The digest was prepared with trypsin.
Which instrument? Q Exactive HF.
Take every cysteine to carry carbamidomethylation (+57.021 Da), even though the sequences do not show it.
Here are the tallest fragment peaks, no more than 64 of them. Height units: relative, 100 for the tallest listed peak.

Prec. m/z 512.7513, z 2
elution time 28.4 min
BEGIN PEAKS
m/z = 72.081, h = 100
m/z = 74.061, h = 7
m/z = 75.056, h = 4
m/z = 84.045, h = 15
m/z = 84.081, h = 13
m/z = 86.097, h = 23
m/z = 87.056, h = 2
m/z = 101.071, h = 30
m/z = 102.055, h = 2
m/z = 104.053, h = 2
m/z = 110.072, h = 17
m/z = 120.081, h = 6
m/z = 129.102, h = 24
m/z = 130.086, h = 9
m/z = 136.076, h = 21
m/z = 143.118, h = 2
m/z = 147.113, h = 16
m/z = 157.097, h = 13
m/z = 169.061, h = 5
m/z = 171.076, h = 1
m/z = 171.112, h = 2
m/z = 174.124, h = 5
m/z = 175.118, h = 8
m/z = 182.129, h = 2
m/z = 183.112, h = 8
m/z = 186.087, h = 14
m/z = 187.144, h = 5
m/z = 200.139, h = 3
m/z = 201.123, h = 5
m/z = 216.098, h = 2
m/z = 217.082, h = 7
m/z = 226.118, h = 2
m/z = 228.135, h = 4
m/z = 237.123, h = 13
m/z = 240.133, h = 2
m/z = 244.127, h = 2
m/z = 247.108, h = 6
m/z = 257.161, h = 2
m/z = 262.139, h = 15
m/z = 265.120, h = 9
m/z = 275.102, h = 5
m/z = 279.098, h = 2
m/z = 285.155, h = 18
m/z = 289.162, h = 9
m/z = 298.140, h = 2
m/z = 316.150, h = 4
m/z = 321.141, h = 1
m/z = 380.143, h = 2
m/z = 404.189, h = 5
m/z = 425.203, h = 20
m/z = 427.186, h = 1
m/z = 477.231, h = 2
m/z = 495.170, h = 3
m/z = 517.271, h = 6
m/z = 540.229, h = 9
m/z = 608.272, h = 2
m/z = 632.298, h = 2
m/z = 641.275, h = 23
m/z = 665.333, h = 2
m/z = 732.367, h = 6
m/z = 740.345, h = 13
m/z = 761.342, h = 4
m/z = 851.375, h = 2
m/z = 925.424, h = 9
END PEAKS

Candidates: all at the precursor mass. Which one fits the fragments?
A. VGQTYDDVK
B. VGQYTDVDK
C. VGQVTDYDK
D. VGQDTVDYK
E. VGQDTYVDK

C. b and y ions that find a matching peak: 5 for A, 6 for B, 10 for C, 6 for D and 6 for E.

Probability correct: 0.99
Interpreted peaks: [(72.081, "imm(V)"), (101.071, "imm(Q)"), (129.102, "a(2)"), (641.275, "y(5)"), (136.076, "imm(Y)"), (425.203, "y(3)"), (285.155, "b(3)"), (147.113, "y(1)"), (84.045, "imm(Q-NH3)"), (262.139, "y(2)"), (186.087, "internal GQ"), (84.081, "imm(K-NH3)"), (157.097, "b(2)"), (740.345, "y(6)"), (540.229, "y(4)"), (130.086, "y(1)-NH3"), (925.424, "y(8)"), (183.112, "internal VT-H2O"), (217.082, "internal TD"), (74.061, "imm(T)"), (201.123, "internal VT"), (316.150, "internal VTD"), (228.135, "internal QV"), (200.139, "internal QV-CO"), (495.170, "internal TDYD"), (298.140, "internal VTD-H2O"), (851.375, "y(7)-NH3"), (257.161, "a(3)"), (380.143, "internal TDY"), (244.127, "y(2)-H2O"), (279.098, "internal DY"), (321.141, "y(5) 2+")]